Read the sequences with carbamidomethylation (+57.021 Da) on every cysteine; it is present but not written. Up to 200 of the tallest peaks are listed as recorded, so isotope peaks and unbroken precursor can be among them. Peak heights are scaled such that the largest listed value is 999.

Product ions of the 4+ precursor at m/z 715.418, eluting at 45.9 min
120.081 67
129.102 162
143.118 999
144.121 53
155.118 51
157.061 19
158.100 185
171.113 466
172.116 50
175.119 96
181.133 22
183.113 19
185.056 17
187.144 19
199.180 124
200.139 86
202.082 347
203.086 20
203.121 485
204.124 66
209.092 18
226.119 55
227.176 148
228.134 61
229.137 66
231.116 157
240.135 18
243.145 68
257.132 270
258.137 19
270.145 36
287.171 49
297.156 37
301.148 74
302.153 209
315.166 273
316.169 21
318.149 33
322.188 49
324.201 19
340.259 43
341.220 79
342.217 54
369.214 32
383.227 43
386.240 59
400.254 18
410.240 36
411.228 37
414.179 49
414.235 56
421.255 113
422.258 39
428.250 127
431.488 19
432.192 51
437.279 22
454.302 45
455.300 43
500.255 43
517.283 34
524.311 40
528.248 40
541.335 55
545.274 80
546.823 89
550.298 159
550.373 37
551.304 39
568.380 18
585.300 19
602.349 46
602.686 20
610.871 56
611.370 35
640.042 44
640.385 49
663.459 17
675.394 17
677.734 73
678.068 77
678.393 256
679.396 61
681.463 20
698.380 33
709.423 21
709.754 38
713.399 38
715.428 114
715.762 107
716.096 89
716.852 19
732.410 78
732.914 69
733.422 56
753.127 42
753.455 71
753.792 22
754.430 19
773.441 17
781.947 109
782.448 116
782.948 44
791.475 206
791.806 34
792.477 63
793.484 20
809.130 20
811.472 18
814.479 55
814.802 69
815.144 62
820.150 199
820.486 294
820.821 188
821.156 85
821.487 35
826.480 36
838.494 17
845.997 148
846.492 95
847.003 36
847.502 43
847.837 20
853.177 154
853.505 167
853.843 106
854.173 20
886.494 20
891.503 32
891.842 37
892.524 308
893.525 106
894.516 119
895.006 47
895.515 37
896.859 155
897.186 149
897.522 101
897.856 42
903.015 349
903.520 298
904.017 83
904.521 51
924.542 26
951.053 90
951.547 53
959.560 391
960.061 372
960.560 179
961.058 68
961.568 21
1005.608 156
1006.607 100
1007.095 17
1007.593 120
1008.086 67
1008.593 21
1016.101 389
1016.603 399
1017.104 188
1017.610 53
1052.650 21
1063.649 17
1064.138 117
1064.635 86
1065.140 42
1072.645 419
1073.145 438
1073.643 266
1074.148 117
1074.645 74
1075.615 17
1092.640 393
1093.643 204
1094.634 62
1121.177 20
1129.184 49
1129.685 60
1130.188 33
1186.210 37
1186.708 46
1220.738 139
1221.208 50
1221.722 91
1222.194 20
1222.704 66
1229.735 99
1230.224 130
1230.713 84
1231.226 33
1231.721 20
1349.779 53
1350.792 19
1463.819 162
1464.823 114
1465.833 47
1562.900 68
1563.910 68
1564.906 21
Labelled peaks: immonium F = 120.081; a2+ = 143.118; a2+ 13C = 144.121; b2+ = 171.113; b2+ 13C = 172.116; y1+ = 175.119; int IL-CO = 199.180; int NI-CO = 200.139; int SN = 202.082; int SN 13C = 203.086; int VM-CO = 203.121; int VM-CO 13C = 204.124; int IL = 227.176; int NI = 228.134; int VM = 231.116; int NK = 243.145; int SNI-H2O = 297.156; int VSN = 301.148; b3+ = 302.153; int SNI = 315.166; int SNI 13C = 316.169; int MVS = 318.149; y2+ = 322.188; int ILL = 340.259; int NIL = 341.220; int VSNI = 414.235; y3+ = 421.255; y3+ 13C = 422.258; int SNIL = 428.250; int MVSN = 432.192; int NILL = 454.302; int INKV = 455.300; y9++ = 546.823; y4+ = 550.298; y4+ 13C = 551.304; y15+++ = 602.349; y15+++ 13C = 602.686; y10++ = 610.871; y10++ 13C = 611.370; y16+++ = 640.042; y11++ = 675.394; y17+++ = 677.734; y17+++ 13C = 678.068; y5+ = 678.393; y5+ 13C = 679.396; y12++ = 732.410; y12++ 13C = 732.914; y12++ 13C2 = 733.422; y19+++ = 753.127; y19+++ 13C = 753.455; y19+++ 13C2 = 753.792; y13-NH3++ = 773.441; y13++ = 781.947; y13++ 13C = 782.448; y13++ 13C2 = 782.948; y6+ = 791.475; y6+ 13C = 792.477; y6+ 13C2 = 793.484; y21+++ = 820.150; y21+++ 13C = 820.486; y21+++ 13C2 = 820.821; y21+++ 13C3 = 821.156; y14++ = 845.997; y14++ 13C = 846.492; y22+++ = 853.177; y22+++ 13C = 853.505; y22+++ 13C2 = 853.843; y22+++ 13C3 = 854.173; y7+ = 892.524; y7+ 13C = 893.525; y23+++ = 896.859; y23+++ 13C = 897.186; y23+++ 13C2 = 897.522; y23+++ 13C3 = 897.856; y15++ = 903.015; y15++ 13C = 903.520; y15++ 13C2 = 904.017; y15++ 13C3 = 904.521; y16-NH3++ = 951.053; y16-NH3++ 13C = 951.547; y16++ = 959.560; y16++ 13C = 960.061; y16++ 13C2 = 960.560; y16++ 13C3 = 961.058; y8+ = 1005.608; y8+ 13C = 1006.607; y17-H2O++ = 1007.095; y17-NH3++ = 1007.593; y17-NH3++ 13C = 1008.086; y17-NH3++ 13C2 = 1008.593; y17++ = 1016.101; y17++ 13C = 1016.603; y17++ 13C2 = 1017.104; y17++ 13C3 = 1017.610; y18-NH3++ = 1064.138; y18-NH3++ 13C = 1064.635; y18-NH3++ 13C2 = 1065.140; y18++ = 1072.645; y18++ 13C = 1073.145; y18++ 13C2 = 1073.643; y18++ 13C3 = 1074.148; y9-NH3+ = 1075.615; y9+ = 1092.640; y9+ 13C = 1093.643; y19++ = 1129.184; y19++ 13C = 1129.685; y19++ 13C2 = 1130.188; y20++ = 1186.210; y20++ 13C = 1186.708; y10+ = 1220.738; y21-NH3++ = 1221.208; y11+ = 1349.779; y11+ 13C = 1350.792; y12+ = 1463.819; y12+ 13C = 1464.823; y12+ 13C2 = 1465.833; y13+ = 1562.900; y13+ 13C = 1563.910; y13+ 13C2 = 1564.906
Match: AVMVSNILLINKVNEKSLTLKEVFR (99%)
Molecular formula: C129H224N34O36S
Calculated mass: 2857.6463 Da
Intensity explained: 80%
Cleavages seen: 23 of 24
From protein: Guanine deaminase (GDA, Q9Y2T3)
Neutral mass: 2857.643 Da
Order not shown by the fragments: A1-V2

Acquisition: organism=Homo sapiens. The proteins underwent trypsin digestion. For these spectra the fragmentation method was HCD.